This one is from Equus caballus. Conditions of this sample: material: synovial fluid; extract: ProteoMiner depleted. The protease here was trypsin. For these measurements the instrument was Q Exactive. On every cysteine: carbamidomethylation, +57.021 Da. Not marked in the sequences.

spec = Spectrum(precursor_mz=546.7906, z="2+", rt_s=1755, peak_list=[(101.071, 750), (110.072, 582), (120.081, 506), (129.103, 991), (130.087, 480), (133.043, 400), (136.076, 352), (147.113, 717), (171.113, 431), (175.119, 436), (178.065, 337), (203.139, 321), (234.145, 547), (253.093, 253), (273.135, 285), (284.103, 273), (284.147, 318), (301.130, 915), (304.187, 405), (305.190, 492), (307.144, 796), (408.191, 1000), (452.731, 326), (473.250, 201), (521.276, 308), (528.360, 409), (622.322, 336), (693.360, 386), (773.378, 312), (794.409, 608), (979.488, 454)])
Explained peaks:
* 147.11 = y1 +K
* 307.14 = y2 +C
* 408.19 = y3 +T
* 521.28 = y4 +I
* 622.32 = y5 +T
* 693.36 = y6 +A
* 794.41 = y7 +T
* 979.49 = y9 +GQ
* 171.11 = b2 +LG
* 129.10 = y1-H2O
* 130.09 = y1-NH3
* 452.73 = y8-H2O++
* 101.07 = imm Q
* 133.04 = imm C(cam)
Shortlist:
  LGQTATITCK: 99%
Formula: C45H81N13O16S | Monoisotopic mass: 1091.5645 Da | Intensity explained: 53% | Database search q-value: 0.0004 | Observed mass: 1091.567 Da | Residues the ladder does not order: none